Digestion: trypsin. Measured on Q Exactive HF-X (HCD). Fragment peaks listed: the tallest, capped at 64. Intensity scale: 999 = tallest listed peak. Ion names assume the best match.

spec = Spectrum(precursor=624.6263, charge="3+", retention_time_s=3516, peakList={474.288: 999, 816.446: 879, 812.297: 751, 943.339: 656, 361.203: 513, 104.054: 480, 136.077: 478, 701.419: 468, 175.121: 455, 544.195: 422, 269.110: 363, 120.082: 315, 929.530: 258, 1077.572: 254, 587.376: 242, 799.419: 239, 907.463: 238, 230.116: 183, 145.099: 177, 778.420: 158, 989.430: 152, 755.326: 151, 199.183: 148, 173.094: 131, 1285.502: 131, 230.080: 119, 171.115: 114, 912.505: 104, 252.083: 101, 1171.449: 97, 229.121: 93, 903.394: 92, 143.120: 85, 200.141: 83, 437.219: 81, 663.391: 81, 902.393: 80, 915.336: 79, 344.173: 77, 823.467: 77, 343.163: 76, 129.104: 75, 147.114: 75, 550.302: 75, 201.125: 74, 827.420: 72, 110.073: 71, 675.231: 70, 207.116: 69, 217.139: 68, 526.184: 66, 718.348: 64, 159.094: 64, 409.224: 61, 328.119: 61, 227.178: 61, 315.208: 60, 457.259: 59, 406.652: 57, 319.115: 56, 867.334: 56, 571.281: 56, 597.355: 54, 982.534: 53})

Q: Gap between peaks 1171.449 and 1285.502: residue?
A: A difference of 114.053 is observed; it matches asparagine (N), residue mass 114.043.

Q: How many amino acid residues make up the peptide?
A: Peptide length = 15 residues.

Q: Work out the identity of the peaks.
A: y1 = 175.12, y2 = 361.20, y3 = 474.29, y4 = 587.38, y5 = 701.42, y6 = 816.45, y7 = 929.53, b2 = 269.11, b7 = 812.30, b7 2+ = 406.65, b8 = 943.34, b10 = 1171.45, b11 = 1285.50, y2-NH3 = 344.17, y3-NH3 = 457.26, y6-NH3 = 799.42, y7-NH3 = 912.51, internal IL-CO = 199.18, internal LD-CO = 201.13, internal IL = 227.18, internal LD = 229.12, internal DN = 230.08, internal PDD = 328.12, internal LDN = 343.16, internal PDDTD = 544.20, immonium M = 104.05, immonium H = 110.07, immonium W = 159.09

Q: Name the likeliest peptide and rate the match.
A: MHPDDTDMLDNILWR (high, 99%)
Likely interfering peptide: TAGLEDIIFDR, 2+, precursor 625.33. Ions: b2 = 173.09, b3 = 230.12, y3 = 437.22, y4 = 550.30, y5 = 663.39, y6 = 778.42, y7 = 907.46, y9 = 1077.57